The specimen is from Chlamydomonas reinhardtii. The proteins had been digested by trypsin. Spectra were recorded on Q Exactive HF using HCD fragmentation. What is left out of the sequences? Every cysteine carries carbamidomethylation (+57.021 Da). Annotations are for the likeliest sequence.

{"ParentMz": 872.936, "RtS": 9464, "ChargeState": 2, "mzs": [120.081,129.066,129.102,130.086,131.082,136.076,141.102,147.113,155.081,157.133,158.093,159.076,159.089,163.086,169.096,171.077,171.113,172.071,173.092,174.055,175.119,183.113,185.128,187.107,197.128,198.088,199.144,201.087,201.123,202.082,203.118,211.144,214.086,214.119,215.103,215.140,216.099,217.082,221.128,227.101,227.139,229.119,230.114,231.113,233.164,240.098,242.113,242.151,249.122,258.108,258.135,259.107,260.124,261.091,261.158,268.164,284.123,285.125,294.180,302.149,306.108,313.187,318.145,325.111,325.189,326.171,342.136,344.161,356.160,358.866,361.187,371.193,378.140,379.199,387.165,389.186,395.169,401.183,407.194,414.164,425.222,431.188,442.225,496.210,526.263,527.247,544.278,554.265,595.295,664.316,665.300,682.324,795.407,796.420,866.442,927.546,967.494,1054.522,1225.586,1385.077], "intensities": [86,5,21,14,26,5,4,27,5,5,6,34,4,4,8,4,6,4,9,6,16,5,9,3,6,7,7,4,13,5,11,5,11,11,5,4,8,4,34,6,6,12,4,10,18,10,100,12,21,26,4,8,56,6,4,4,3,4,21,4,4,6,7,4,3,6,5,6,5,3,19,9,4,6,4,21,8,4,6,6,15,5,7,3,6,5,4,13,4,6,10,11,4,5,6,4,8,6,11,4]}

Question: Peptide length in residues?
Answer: Length: 16 residues.

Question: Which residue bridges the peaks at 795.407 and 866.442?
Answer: Measured gap 71.035 versus residue mass 71.037: a match to alanine (A).

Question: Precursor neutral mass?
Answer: By the relation M = (m/z − 1.00728) × 2, M is 1743.857 Da.

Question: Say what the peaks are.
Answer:
ion	m/z
imm F	120.081
y1-H2O+	129.102
y1-NH3+	130.086
a2+	131.082
y1+	147.113
internal-AT-H2O	155.081
internal-AI-CO	157.133
b2+	159.076
internal-IG	171.113
internal-GN	172.071
internal-AT	173.092
internal-AI	185.128
internal-NS	202.082
internal-TF-CO	221.128
internal-QE-CO	230.114
internal-TF-H2O	231.113
internal-FI-CO	233.164
internal-QE-H2O	240.098
b3-H2O+	242.113
internal-IQ	242.151
internal-TF	249.122
internal-QE	258.108
b3+	260.124
internal-EM	261.091
internal-FI	261.158
y2+	294.180
internal-AIQ	313.187
internal-IQE	371.193
a4+	379.199
b4-H2O+	389.186
b4+	407.194
y3+	425.222
y4+	554.265
y5-H2O+	664.316
y5-NH3+	665.300
y5+	682.324
y6+	795.407
y7+	866.442
y8+	967.494
y9+	1054.522
y11+	1225.586

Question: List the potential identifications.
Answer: SATFIGNSTAIQEMFK
Estimated confidence: almost certain

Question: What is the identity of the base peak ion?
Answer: m/z 242.113, ion b3-H2O+, the first 3 residues (SAT), charge 1+ after loss of water.

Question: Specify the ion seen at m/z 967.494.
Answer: The annotation at m/z 967.494 is y8+, which stands for the last 8 residues (TAIQEMFK), charge 1+.

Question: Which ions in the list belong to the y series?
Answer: y1, y2, y3, y4, y5, y6, y7, y8, y9 and y11.

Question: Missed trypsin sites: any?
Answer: It has none.